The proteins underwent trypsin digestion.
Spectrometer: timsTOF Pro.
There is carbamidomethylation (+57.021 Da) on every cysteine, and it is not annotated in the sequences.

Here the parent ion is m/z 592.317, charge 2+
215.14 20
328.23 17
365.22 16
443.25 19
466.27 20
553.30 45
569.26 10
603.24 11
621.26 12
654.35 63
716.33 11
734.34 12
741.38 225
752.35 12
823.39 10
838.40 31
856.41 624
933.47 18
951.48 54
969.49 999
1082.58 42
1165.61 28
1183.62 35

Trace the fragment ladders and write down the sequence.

The precursor m/z of 592.317 at charge 2+ translates to a neutral mass of 1182.619 Da.

y series, read from the C-terminus, starting from water plus a proton (19.018):
y? 365.22: +346.20 = a gap, left open
y? 466.27: +101.05 = T
y? 553.30: +87.03 = S
y? 654.35: +101.05 = T
y? 741.38: +87.03 = S
y? 856.41: +115.03 = D
y? 969.49: +113.08 = L/I
y? 1082.58: +113.09 = L/I
From the last y ion up to MH+: 101.05 = T

The b ions, taken from the N-terminus, build up from a proton (1.007):
b? 328.23: +327.22 = a gap, left open
b? 443.25: +115.02 = D

These singly charged ions give only part of the sequence: TLLDSTST{346.20}. I and L are not distinguished.

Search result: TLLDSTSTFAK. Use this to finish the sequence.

- FAK: calculated 346.200, observed 346.20
Calculated mass 1182.613 Da; observed 1182.619 Da.

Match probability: 99%
Peak identities:
* 328.23 = b3
* 365.22 = y3
* 443.25 = b4
* 466.27 = y4
* 553.30 = y5
* 654.35 = y6
* 741.38 = y7
* 838.40 = y8-H2O
* 856.41 = y8
* 951.48 = y9-H2O
* 969.49 = y9
* 1082.58 = y10
* 1183.62 = parent